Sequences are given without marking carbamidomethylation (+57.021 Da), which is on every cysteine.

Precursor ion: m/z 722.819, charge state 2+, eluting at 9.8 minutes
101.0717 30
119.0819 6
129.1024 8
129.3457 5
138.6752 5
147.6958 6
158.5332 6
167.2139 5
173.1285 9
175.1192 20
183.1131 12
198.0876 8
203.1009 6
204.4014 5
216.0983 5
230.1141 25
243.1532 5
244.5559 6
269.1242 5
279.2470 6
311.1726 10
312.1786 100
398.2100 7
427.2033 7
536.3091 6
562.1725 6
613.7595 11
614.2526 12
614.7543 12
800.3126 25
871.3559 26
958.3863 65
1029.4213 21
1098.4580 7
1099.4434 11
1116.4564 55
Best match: VTQSASAEEDDHR
Confidence: almost certain, 99%
Close rivals: n/a
Chemical formula: C56H89N19O26 | Calculated mass: 1443.6226 Da | From protein: HVA22-like protein (D9Q98_004730, A0A9D4TQH2)
Labelled peaks: imm. Q 101.07 | a2+ 173.13 | y1+ 175.12 | b2-H2O+ 183.11 | int(QS-H2O) 198.09 | int(QS) 216.10 | int(TQ) 230.11 | b3-H2O+ 311.17 | y2+ 312.18 | y3+ 427.20 | y11-H2O++ 613.76 | y11-NH3++ 614.25 | y11-NH3++ M+1 614.75 | y6+ 800.31 | y7+ 871.36 | y8+ 958.39 | y9+ 1029.42 | y10+ 1116.46

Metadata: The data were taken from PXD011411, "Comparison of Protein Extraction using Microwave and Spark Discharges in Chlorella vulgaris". Taxon: Chlorella vulgaris. Sample conditions: material: whole cells; treatment: spark discharge; extract: pellet; time: directly processed. Digested with trypsin. The fragmentation method was HCD, and the measurements were made on Q Exactive.